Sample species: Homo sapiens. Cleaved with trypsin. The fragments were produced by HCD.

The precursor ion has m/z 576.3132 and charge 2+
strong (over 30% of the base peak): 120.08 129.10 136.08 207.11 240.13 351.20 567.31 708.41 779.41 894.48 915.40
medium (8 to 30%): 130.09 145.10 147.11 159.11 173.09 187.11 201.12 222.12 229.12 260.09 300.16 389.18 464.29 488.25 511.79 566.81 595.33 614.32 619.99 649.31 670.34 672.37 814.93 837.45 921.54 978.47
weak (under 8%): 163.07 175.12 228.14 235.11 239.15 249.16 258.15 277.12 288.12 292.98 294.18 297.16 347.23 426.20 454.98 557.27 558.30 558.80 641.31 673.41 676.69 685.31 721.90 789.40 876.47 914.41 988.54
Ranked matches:
1) Q(deam)KGELMIGFK	99%
PTMs: deamidation on Q1; Formula: C52H86N12O15S; Monoisotopic mass: 1150.6056 Da; Precursor mass error: +5.4 ppm; Taxon: Homo sapiens; Precursor neutral mass: 1150.612 Da
Interpreted peaks:
- F immonium, 120.08
- y1-18, 129.10
- y1-17, 130.09
- y1, 147.11
- b2-18, 240.13
- b2, 258.15
- y2, 294.18
- b3-18, 297.16
- GEL internal, 300.16
- y3, 351.20
- b4-18, 426.20
- y4, 464.29
- y9^2+, 511.79
- precursor-18^2+, 567.31
- y5, 595.33
- y6, 708.41
- y7, 837.45
- y8-18, 876.47
- y8, 894.48